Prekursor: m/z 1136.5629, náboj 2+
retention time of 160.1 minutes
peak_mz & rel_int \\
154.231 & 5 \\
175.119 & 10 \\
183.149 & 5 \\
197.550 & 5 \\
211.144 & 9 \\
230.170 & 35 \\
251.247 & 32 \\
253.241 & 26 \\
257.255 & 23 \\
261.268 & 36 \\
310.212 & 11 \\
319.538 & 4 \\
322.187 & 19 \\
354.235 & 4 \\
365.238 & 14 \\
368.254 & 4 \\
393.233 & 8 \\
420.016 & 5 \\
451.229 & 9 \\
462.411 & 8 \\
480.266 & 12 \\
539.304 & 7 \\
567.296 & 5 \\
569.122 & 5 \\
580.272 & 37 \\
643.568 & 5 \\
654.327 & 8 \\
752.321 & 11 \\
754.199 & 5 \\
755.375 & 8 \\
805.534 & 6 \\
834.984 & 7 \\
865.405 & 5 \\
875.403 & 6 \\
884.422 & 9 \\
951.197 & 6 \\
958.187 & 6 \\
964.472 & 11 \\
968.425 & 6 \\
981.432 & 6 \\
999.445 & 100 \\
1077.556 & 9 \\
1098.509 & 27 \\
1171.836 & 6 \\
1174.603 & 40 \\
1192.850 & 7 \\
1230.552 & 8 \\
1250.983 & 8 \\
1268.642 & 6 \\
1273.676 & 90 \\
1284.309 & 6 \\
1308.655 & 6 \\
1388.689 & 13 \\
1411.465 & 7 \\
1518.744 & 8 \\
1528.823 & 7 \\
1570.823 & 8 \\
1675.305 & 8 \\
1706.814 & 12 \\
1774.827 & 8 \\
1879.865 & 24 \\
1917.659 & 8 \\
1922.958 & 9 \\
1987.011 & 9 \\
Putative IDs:
  [TMT6plex]-YSSSTEDVPIVIGDEEFR: 99%
Chemical formula: C97[13C]4H155N22[15N]O36 | Precursor error: +0.1 ppm | Share of listed intensity explained: 58% | Cleavages seen: 16 of 17 | Protein match: Multifunctional fusion protein (MGAL_10B087432, A0A8B6HF71) | Location: 63-80 | Residues the ladder does not order: G13-D14
Identified fragments: y1+ 175.119, int(PI-CO) 183.149, int(PI) 211.144, whole tag 230.170, int(VPI) 310.212, y2+ 322.187, a1+ 365.238, b1+ 393.233, y3+ 451.229, b2+ 480.266, a3+ 539.304, b3+ 567.296, y4+ 580.272, b4+ 654.327, y6+ 752.321, b5+ 755.375, y7+ 865.405, b6+ 884.422, y8+ 964.472, b7-H2O+ 981.432, b7+ 999.445, y9+ 1077.556, b8+ 1098.509, y10+ 1174.603, y11+ 1273.676, b10+ 1308.655

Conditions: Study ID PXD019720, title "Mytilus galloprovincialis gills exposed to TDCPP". The sample analysed here came from Mytilus galloprovincialis. The sample: run type: fraction series; material: gills; mixed conditions: control, solvent control (acetone) and TDCPP 10 µg/L at 7 and 28 days; extract: high pH reversed-phase peptide fraction; fraction: fraction 1. Protease used: trypsin. The instrument used was LTQ Orbitrap Elite.